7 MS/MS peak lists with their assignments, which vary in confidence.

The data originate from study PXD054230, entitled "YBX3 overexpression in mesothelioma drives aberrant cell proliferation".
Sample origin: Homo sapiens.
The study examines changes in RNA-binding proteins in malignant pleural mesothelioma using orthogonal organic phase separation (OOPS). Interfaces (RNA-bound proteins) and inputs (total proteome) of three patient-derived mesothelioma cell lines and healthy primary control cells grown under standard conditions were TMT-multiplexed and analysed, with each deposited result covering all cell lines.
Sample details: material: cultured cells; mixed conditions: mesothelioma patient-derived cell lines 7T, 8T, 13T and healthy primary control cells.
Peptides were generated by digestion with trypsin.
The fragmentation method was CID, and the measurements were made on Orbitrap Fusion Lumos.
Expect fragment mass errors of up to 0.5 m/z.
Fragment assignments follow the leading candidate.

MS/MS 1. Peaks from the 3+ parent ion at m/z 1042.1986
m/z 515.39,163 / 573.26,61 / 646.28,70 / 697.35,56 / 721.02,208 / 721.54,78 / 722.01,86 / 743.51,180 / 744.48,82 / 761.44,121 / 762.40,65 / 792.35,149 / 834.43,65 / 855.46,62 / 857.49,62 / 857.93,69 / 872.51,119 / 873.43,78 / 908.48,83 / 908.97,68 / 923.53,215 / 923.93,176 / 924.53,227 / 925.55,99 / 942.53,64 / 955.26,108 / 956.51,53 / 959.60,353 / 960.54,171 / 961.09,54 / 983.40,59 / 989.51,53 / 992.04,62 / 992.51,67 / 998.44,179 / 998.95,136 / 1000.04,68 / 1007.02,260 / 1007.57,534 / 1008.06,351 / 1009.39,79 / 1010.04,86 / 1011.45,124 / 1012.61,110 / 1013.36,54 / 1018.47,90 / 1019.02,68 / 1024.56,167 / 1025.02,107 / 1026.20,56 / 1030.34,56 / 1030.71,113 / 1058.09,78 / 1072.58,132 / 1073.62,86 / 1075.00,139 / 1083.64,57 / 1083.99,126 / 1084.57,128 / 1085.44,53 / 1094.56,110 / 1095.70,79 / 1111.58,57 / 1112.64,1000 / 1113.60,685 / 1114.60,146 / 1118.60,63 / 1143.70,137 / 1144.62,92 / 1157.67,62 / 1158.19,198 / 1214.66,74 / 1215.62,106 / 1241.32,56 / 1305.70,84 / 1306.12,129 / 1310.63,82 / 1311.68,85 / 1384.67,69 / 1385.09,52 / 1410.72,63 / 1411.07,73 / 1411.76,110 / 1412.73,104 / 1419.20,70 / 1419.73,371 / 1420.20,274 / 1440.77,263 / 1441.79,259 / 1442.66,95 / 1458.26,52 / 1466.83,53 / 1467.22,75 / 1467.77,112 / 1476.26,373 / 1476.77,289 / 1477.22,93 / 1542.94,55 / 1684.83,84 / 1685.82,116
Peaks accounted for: 515.39 is y4; 743.51 is y6; 872.51 is y7; 959.60 is y8; 1072.58 is y9; 1143.70 is y10; 1214.66 is y11; 1440.77 is y13; 721.02 is y13++; 857.49 is y16++; 1007.02 is y19++; 761.44 is b4; 924.53 is b5; 1011.45 is b6; 1112.64 is b7; 1310.63 is b9; 1411.76 is b10; 1684.83 is b13; 1083.64 is b18++; 1305.70 is b22++; 1419.20 is b24++; 855.46 is y7-NH3; 942.53 is y8-NH3; 1094.56 is b7-H2O; 1466.83 is b25-H2O++; 744.48 is y6 M+1; 762.40 is b4 M+1; 873.43 is y7 M+1; 925.55 is b5 M+1; 960.54 is y8 M+1; 1073.62 is y9 M+1; 1095.70 is b7-H2O M+1; 1113.60 is b7 M+1; 1144.62 is y10 M+1; 1412.73 is b10 M+1; 1441.79 is y13 M+1
First choice: [+304.2071]-EVLDYSTPTTN[+0.9840]GTPEAALSEDINLIR
Chance of being right: 90%

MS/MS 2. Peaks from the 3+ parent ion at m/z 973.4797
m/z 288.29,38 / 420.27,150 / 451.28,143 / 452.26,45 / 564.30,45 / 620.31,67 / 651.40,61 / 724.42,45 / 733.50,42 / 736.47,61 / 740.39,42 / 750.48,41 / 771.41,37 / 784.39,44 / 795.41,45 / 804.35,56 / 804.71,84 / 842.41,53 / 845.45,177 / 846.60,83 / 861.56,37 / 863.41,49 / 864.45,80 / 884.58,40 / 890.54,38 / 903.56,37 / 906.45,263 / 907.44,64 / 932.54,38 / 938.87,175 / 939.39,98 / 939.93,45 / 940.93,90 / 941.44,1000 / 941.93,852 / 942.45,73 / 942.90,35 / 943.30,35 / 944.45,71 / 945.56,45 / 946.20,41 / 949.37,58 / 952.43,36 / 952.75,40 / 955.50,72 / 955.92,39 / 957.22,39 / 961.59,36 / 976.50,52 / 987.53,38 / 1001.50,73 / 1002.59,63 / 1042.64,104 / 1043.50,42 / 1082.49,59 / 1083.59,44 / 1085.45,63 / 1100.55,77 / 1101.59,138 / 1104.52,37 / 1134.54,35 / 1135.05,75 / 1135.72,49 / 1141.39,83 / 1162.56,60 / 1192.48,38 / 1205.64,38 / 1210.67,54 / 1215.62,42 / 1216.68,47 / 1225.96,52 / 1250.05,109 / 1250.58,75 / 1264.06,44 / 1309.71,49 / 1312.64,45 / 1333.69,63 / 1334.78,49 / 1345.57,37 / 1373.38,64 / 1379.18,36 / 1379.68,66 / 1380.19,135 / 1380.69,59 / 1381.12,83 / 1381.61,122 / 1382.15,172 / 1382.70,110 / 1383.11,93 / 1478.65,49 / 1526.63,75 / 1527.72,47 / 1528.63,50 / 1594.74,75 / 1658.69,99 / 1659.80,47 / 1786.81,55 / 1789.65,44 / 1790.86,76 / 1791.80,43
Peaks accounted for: 451.28 is y1; 651.40 is y3; 750.48 is y4; 1042.64 is y6; 1333.69 is y9; 845.45 is y12++; 976.50 is y14++; 1250.05 is y20++; 420.27 is b1; 724.42 is b4; 938.87 is b15++; 1134.54 is b18++; 733.50 is y4-NH3; 452.26 is y1 M+1; 1043.50 is y6 M+1; 1334.78 is y9 M+1
First choice: [+304.2071]-DGSC[+57.0215]GVSYVVQEPGDYEVSIK[+304.2071], carrying a sodium ion in place of a proton (+21.982 Da) at an undetermined site
Chance of being right: 40%

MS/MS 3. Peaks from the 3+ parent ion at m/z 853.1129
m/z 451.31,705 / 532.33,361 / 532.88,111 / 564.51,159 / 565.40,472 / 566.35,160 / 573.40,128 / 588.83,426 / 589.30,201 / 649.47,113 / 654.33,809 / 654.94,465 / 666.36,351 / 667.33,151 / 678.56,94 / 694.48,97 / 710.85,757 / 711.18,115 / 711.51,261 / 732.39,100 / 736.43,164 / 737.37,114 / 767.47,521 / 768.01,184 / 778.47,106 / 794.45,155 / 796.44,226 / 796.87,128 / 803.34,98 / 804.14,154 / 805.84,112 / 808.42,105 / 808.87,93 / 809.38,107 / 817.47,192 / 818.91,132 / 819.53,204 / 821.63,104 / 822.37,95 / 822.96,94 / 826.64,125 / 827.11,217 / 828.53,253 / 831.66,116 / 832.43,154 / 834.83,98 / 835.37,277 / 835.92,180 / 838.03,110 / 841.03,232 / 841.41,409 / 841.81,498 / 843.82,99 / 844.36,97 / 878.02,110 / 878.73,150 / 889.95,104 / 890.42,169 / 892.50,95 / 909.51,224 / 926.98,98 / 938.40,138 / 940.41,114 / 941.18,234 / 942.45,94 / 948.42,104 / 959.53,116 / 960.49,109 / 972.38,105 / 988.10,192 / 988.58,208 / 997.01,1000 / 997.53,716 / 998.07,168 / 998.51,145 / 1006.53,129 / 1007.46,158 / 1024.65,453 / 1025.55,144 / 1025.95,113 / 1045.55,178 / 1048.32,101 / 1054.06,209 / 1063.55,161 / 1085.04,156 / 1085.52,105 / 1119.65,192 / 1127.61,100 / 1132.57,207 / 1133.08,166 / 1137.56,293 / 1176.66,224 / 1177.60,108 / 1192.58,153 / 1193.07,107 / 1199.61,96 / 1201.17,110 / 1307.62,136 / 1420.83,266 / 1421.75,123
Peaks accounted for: 451.31 is y1; 565.40 is y2; 666.36 is y3; 794.45 is y4; 909.51 is y5; 1024.65 is y6; 1137.56 is y7; 1063.55 is b8; 532.33 is b8++; 1176.66 is b9; 588.83 is b9++; 1307.62 is b10; 654.33 is b10++; 1420.83 is b11; 710.85 is b11++; 767.47 is b12++; 997.01 is b16++; 1054.06 is b17++; 566.35 is y2 M+1; 667.33 is y3 M+1; 1025.55 is y6 M+1; 1177.60 is b9 M+1; 1421.75 is b11 M+1
First choice: [+304.2071]-AVEN[+0.9840]GSEALMILDDQTNK[+304.2071]
Chance of being right: 85%

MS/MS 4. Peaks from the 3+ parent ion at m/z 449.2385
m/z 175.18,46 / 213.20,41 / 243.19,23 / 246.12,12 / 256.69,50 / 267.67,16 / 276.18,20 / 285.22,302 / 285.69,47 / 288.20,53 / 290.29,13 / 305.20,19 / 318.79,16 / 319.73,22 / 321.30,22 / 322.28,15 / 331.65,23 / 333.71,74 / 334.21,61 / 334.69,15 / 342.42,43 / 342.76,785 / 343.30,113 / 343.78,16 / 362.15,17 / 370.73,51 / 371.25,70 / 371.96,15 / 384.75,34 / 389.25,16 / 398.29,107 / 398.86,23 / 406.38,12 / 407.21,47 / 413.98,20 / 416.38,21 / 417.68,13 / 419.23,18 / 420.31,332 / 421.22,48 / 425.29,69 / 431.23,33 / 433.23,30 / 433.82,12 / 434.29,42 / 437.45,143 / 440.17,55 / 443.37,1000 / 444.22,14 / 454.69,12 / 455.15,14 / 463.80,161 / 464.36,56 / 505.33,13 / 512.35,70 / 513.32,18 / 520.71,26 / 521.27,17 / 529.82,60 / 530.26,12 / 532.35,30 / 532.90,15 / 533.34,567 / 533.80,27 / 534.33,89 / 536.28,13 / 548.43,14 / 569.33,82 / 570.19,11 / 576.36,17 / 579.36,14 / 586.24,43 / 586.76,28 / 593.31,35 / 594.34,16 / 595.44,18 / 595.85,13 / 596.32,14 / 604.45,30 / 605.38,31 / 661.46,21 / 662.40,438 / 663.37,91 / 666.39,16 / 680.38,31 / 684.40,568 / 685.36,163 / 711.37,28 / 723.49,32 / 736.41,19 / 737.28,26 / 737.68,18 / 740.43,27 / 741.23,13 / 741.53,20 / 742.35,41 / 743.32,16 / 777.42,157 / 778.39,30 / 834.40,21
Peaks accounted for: 175.18 is y1; 288.20 is y2; 425.29 is y3; 512.35 is y4; 256.69 is y4++; 569.33 is y5; 285.22 is y5++; 684.40 is y6; 342.76 is y6++; 463.80 is y8++; 420.31 is b1; 533.34 is b2; 662.40 is b3; 777.42 is b4; 834.40 is b5; 529.82 is b7++; 398.29 is y7-H2O++; 443.37 is prec-H2O+++; 421.22 is b1 M+1; 513.32 is y4 M+1; 570.19 is y5 M+1; 663.37 is b3 M+1; 685.36 is y6 M+1; 778.39 is b4 M+1
First choice: [+304.2071]-DLEN[+0.9840]GSHIR
Chance of being right: 99%

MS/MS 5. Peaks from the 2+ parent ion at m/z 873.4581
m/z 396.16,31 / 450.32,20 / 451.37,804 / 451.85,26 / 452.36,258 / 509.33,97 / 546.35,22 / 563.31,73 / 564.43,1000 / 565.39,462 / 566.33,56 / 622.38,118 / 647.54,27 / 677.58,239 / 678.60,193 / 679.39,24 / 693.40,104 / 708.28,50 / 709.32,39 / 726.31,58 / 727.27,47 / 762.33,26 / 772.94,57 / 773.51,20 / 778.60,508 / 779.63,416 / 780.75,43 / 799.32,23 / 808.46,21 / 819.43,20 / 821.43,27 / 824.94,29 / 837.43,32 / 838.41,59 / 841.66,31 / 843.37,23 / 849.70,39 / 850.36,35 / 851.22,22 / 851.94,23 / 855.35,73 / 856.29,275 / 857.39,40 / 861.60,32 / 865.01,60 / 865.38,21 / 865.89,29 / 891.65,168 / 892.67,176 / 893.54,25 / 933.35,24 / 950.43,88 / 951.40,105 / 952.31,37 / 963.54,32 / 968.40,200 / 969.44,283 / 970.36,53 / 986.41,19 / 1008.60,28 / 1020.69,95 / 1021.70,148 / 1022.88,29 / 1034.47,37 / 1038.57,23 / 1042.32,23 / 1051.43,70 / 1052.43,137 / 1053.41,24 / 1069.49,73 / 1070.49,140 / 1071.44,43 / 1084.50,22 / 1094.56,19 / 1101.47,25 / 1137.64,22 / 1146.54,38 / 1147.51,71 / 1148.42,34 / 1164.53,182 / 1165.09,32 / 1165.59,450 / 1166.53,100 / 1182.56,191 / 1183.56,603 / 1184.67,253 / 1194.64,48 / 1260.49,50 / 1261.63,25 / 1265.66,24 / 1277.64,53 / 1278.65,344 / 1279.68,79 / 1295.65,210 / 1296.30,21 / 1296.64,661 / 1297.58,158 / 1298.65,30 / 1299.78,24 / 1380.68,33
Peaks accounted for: 451.37 is y1; 564.43 is y2; 677.58 is y3; 778.60 is y4; 891.65 is y5; 1020.69 is y6; 563.31 is b6; 726.31 is b7; 855.35 is b8; 968.40 is b9; 1069.49 is b10; 1182.56 is b11; 1295.65 is b12; 708.28 is b7-H2O; 950.43 is b9-H2O; 1051.43 is b10-H2O; 1164.53 is b11-H2O; 1277.64 is b12-H2O; 565.39 is y2 M+1
First choice: SDTSGDYEITLLK[+304.2071]
Chance of being right: 99%

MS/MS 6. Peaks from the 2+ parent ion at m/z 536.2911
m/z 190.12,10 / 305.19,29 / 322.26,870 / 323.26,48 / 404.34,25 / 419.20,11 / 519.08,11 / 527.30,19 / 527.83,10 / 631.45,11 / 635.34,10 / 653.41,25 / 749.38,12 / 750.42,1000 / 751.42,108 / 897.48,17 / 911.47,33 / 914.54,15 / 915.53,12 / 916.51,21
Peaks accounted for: 322.26 is y2; 404.34 is b1; 635.34 is b4; 750.42 is b5; 897.48 is b6; 305.19 is y2-NH3; 419.20 is y3-H2O; 751.42 is b5 M+1
First choice: [+304.2071]-VGSSN[+0.9840]FR
Chance of being right: 95%

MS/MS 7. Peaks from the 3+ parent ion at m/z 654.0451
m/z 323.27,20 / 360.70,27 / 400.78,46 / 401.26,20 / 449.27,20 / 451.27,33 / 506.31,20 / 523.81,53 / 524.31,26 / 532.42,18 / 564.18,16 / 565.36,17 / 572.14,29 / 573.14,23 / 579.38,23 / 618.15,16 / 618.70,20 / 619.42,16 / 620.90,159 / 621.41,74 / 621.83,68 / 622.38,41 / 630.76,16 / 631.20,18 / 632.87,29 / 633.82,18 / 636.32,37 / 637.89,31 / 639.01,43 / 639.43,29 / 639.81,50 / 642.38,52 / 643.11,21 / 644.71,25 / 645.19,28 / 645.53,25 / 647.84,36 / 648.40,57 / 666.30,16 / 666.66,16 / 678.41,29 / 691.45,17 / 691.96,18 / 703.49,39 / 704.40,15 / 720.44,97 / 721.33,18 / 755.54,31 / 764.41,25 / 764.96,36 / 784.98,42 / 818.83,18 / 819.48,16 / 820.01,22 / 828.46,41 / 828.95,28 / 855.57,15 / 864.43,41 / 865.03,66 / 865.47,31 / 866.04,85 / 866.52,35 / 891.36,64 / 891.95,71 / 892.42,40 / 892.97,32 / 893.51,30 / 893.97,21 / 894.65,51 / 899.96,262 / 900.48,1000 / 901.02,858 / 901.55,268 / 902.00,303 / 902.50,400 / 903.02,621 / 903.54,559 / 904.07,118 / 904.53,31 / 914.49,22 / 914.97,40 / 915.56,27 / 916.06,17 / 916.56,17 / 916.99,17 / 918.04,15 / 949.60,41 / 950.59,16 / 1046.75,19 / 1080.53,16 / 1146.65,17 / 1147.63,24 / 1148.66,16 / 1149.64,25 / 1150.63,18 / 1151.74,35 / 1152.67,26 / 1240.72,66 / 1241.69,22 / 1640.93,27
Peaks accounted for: 451.27 is y1; 579.38 is y2; 949.60 is y5; 1240.72 is y8; 620.90 is y8++; 784.98 is y11++; 720.44 is b4; 914.49 is b6; 647.84 is b9++; 755.54 is b11++; 703.49 is b4-NH3; 704.40 is b4-NH3 M+1; 721.33 is b4 M+1; 950.59 is y5 M+1; 1241.69 is y8 M+1
First choice: [+304.2071]-STARPPPPWSQK[+304.2071]
Chance of being right: 90%